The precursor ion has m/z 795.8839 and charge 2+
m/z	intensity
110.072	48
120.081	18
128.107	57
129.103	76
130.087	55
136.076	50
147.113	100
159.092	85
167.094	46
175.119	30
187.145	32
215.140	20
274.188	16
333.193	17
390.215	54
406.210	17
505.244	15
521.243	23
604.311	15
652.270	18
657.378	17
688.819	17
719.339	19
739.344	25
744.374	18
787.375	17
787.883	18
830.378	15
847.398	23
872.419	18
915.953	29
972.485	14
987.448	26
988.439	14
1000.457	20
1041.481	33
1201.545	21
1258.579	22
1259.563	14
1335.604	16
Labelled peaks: y(1) (147.113); y(2) (333.193); y(3) (390.215); y(4) (505.244); y(5) (604.311); y(6) (719.339); y(7) (847.398); y(8) (1041.481); y(8)++ (521.243); y(11)++ (688.819); y(12)++ (739.344); b(2) (215.140); b(6) (744.374); b(8) (987.448); b(10) (1201.545); b(11) (1258.579); y(1)-H2O (129.103); y(1)-NH3 (130.087); y(7)-NH3 (830.378); a(2) (187.145); precursor-NH3++ (787.375); Imm-H (110.072); Imm-F (120.081); Imm-W (159.092); precursor-NH3++ isotope (787.883)
Proposed sequence: ITSTFH[+57.0215]QDVDGWK
Estimated probability: 0.90
Chemical formula: C71H103N19O23
Calculated monoisotopic mass: 1589.7474 Da
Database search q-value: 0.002
Species: Homo sapiens
Precursor neutral mass: 1589.753 Da
Order not shown by the fragments: S3-F5

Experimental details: Species sampled: Homo sapiens. Experimental condition: material: integrin adhesion complexes from keratinocytes; time: 72 h culture; extract: DTBP-crosslinked integrin adhesion complex isolation, in-gel trypsin digestion. The protease here was trypsin. Spectra were acquired on Q Exactive HF.